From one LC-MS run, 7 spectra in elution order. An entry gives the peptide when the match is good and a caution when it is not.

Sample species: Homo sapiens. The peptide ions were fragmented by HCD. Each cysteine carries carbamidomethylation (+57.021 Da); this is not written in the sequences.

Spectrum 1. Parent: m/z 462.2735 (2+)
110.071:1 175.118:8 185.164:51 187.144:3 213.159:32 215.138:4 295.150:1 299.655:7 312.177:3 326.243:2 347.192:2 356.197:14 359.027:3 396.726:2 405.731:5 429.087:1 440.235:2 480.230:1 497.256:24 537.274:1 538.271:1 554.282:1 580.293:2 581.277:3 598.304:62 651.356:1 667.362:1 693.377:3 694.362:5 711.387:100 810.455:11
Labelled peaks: 175.12 [y1], 312.18 [y2], 440.24 [y3], 497.26 [y4], 598.30 [y5], 299.66 [y5 2+], 711.39 [y6], 356.20 [y6 2+], 810.46 [y7], 405.73 [y7 2+], 213.16 [b2], 326.24 [b3], 295.15 [y2-NH3], 480.23 [y4-NH3], 580.29 [y5-H2O], 581.28 [y5-NH3], 693.38 [y6-H2O], 694.36 [y6-NH3], 347.19 [y6-H2O 2+], 396.73 [y7-H2O 2+], 185.16 [a2], 187.14 [internal IT-CO], 215.14 [internal IT], 110.07 [immonium H]
Candidate sequences:
* IVITGQHR [high, 99%]
Precursor mass error: -2.6 ppm
Organism: Homo sapiens
Order taken from the database: none

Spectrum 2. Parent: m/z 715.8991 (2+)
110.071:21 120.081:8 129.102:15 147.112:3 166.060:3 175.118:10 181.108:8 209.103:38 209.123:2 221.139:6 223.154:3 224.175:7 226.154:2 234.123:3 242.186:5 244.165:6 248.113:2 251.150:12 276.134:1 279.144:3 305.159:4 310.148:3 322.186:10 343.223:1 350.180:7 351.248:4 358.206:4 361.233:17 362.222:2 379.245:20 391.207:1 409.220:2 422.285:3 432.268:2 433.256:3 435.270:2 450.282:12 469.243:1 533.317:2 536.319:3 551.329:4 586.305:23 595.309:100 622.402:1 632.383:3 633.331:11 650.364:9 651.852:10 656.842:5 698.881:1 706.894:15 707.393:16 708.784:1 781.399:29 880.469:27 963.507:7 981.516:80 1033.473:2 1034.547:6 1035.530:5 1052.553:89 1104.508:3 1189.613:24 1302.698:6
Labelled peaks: 175.12 [y1], 322.19 [y2], 435.27 [y3], 536.32 [y4], 650.36 [y5], 781.40 [y6], 391.21 [y6 2+], 880.47 [y7], 981.52 [y8], 1052.55 [y9], 1189.61 [y10], 595.31 [y10 2+], 1302.70 [y11], 651.85 [y11 2+], 242.19 [b2], 379.25 [b3], 450.28 [b4], 551.33 [b5], 305.16 [y2-NH3], 633.33 [y5-NH3], 963.51 [y8-H2O], 1034.55 [y9-H2O], 1035.53 [y9-NH3], 586.31 [y10-H2O 2+], 224.18 [b2-H2O], 361.23 [b3-H2O], 362.22 [b3-NH3], 432.27 [b4-H2O], 433.26 [b4-NH3], 533.32 [b5-H2O], 632.38 [b6-H2O], 351.25 [a3], 422.29 [a4], 706.89 [precursor-H2O 2+], 707.39 [precursor-NH3 2+], 181.11 [internal HA-CO], 209.10 [internal HA], 223.15 [internal LH-CO], 251.15 [internal LH], 310.15 [internal HAT], 409.22 [internal HATV], 110.07 [immonium H], 120.08 [immonium F]
Candidate sequences:
* KLHATVMNTLFR [high, 99%]
Precursor mass error: -1.9 ppm
Organism: Homo sapiens
Order taken from the database: none

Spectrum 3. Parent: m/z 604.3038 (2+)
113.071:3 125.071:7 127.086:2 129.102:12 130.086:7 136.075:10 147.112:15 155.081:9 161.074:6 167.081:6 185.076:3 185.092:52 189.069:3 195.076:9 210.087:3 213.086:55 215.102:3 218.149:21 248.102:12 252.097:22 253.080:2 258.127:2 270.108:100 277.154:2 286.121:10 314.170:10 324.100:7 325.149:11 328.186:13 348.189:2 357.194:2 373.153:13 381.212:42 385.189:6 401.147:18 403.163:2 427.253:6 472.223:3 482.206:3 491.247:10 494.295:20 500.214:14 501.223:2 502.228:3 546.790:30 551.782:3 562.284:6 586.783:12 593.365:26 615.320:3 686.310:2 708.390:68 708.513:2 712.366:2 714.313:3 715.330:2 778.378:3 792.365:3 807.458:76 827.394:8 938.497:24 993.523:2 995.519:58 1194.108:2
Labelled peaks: 147.11 [y1], 218.15 [y2], 381.21 [y3], 494.30 [y4], 593.37 [y5], 708.39 [y6], 807.46 [y7], 938.50 [y8], 995.52 [y9], 546.79 [y10 2+], 213.09 [b2], 270.11 [b3], 401.15 [b4], 500.21 [b5], 714.31 [b7], 827.39 [b8], 129.10 [y1-H2O], 130.09 [y1-NH3], 195.08 [b2-H2O], 252.10 [b3-H2O], 482.21 [b5-H2O], 185.09 [a2], 373.15 [a4], 472.22 [a5], 686.31 [a7], 127.09 [internal PG-CO], 155.08 [internal PG], 161.07 [internal GM-CO], 189.07 [internal GM], 215.10 [internal VD], 277.15 [internal LY], 286.12 [internal PGM], 314.17 [internal VDV], 328.19 [internal DVL], 348.19 [internal LYA], 385.19 [internal PGMV], 403.16 [internal GMVD], 427.25 [internal VDVL], 491.25 [internal DVLY], 136.08 [immonium Y]
Candidate sequences:
* DPGMVDVLYAK [high, 99%]
Precursor mass error: -2.0 ppm
Organism: Homo sapiens
Order taken from the database: none

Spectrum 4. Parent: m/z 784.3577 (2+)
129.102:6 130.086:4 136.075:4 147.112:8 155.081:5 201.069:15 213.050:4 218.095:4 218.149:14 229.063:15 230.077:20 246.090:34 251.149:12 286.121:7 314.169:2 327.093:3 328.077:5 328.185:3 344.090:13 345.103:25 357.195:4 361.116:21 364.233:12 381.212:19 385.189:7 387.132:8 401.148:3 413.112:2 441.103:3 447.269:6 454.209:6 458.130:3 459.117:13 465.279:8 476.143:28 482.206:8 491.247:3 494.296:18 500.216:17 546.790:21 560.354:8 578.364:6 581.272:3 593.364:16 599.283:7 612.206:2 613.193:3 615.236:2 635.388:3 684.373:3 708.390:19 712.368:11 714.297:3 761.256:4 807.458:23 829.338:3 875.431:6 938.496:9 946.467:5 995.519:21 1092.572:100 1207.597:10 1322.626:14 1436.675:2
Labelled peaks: 147.11 [y1], 218.15 [y2], 381.21 [y3], 494.30 [y4], 593.36 [y5], 708.39 [y6], 807.46 [y7], 938.50 [y8], 995.52 [y9], 1092.57 [y10], 546.79 [y10 2+], 1207.60 [y11], 1322.63 [y12], 1436.68 [y13], 246.09 [b2], 361.12 [b3], 476.14 [b4], 761.26 [b7], 129.10 [y1-H2O], 130.09 [y1-NH3], 229.06 [b2-NH3], 344.09 [b3-NH3], 458.13 [b4-H2O], 459.12 [b4-NH3], 612.21 [b6-H2O], 613.19 [b6-NH3], 218.10 [a2], 155.08 [internal PG], 230.08 [internal ND], 286.12 [internal PGM], 314.17 [internal VDV], 328.19 [internal DVL], 345.10 [internal NDD], 385.19 [internal PGMV], 401.15 [internal DPGM], 491.25 [internal DVLY], 500.22 [internal PGMVD], 599.28 [internal PGMVDV], 136.08 [immonium Y]
Candidate sequences:
* MNDDPGMVDVLYAK [high, 99%]
Precursor mass error: -3.2 ppm
Organism: Homo sapiens
Order taken from the database: none

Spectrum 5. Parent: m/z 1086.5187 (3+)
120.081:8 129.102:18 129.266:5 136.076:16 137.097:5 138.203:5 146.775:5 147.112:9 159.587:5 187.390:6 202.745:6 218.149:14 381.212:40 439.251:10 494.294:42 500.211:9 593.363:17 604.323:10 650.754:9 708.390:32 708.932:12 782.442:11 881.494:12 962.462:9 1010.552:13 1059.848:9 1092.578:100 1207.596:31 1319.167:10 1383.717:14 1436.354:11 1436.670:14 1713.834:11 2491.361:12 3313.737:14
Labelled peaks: 147.11 [y1], 218.15 [y2], 381.21 [y3], 494.29 [y4], 593.36 [y5], 708.39 [y6], 1092.58 [y10], 1207.60 [y11], 1436.67 [y13], 782.44 [b8], 1010.55 [b10], 129.10 [y1-H2O], 439.25 [internal PLEV], 136.08 [immonium Y]
Candidate sequences:
* ISGGKPLEVEM(ox)AGIEYMNDDPGMVDVLYAK [low, 45%]
* ISGGKPLEVEMAGIEYM(ox)NDDPGMVDVLYAK [low, 40%]
The site of the modification is ambiguous.
Organism: Homo sapiens

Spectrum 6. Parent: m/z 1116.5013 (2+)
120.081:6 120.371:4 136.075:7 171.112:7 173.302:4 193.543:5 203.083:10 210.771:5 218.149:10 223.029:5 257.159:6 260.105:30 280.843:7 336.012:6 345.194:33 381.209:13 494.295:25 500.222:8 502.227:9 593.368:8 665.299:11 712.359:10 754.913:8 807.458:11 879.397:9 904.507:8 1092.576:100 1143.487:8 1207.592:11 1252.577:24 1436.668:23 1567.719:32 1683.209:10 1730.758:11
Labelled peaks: 218.15 [y2], 381.21 [y3], 494.30 [y4], 593.37 [y5], 807.46 [y7], 1092.58 [y10], 1207.59 [y11], 1436.67 [y13], 1567.72 [y14], 1730.76 [y15], 203.08 [b2], 260.11 [b3], 502.23 [b5], 665.30 [b6], 171.11 [internal GI], 136.08 [immonium Y]
Candidate sequences:
* MAGIEYMNDDPGMVDVLYAK [high, 99%]
Precursor mass error: -3.1 ppm
Organism: Homo sapiens
Order taken from the database: M1-A2, I4-E5, N8-D9, P11-M13, V14-D15, A19-K20

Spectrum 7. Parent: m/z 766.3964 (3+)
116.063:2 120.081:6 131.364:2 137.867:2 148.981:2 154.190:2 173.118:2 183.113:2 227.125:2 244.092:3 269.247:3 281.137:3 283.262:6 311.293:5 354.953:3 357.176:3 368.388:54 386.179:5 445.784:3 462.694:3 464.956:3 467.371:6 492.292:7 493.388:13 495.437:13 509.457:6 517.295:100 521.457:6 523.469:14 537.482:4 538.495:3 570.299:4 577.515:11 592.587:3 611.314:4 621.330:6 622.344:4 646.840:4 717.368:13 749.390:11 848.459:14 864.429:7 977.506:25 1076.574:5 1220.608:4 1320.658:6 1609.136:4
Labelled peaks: 492.29 [y4], 621.33 [y5], 749.39 [y6], 848.46 [y7], 1076.57 [y9], 386.18 [b3], 570.30 [b5], 717.37 [b6], 864.43 [b7], 977.51 [b8], 1220.61 [b10], 357.18 [internal LNE], 120.08 [immonium F]
Candidate sequences:
* THFLAFFLNEVEVQEGFLR isolated at M+1 [fairly high, 90%]
Organism: Homo sapiens
Order taken from the database: T1-F3, L4-A5, N9-E10, V11-E12, G16-R19